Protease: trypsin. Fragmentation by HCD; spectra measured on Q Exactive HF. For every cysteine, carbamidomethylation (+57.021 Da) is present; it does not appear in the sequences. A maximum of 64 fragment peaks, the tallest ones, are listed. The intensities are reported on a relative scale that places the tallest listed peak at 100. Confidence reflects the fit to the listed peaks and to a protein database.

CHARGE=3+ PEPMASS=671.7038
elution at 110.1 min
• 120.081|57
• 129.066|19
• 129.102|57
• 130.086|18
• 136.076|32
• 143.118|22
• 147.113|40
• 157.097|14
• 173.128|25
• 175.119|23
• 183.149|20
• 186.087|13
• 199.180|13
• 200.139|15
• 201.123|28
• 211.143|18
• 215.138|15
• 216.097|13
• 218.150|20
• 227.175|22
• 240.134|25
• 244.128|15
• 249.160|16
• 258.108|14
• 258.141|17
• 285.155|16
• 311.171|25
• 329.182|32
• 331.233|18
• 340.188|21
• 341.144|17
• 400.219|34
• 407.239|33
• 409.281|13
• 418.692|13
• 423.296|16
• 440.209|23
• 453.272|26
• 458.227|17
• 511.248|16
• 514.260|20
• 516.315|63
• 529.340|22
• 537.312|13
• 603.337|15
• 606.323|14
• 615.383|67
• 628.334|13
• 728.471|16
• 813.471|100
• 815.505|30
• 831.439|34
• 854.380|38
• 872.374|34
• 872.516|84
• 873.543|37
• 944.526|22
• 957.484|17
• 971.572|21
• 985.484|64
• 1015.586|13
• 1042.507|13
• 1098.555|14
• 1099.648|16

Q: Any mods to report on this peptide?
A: Nope.

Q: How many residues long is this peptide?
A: 23 amino acid residues.

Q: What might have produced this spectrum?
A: AGETVAVSGAAGAVGSLVGQIAK - 99%

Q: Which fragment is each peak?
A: 129.07: b2, 129.10: y1-H2O, 130.09: y1-NH3, 147.11: y1, 200.14: y2-H2O, 201.12: y2-NH3, 216.10: internal-SGA, 218.15: y2, 244.13: internal-VSG, 258.11: b3, 285.16: internal-VGQ, 331.23: y3, 341.14: b4-H2O, 440.21: b5-H2O, 458.23: b5, 511.25: b6-H2O, 516.32: y5, 615.38: y6, 628.33: b7, 728.47: y7, 815.51: y8, 872.52: y9, 971.57: y10, 1042.51: b13, 1099.65: y12

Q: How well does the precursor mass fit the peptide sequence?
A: m/z calculated: 671.7040. Resulting error: -0.3 ppm.

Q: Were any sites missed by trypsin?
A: Zero.

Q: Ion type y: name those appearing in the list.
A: y1, y2, y3, y5, y6, y7, y8, y9, y10 and y12.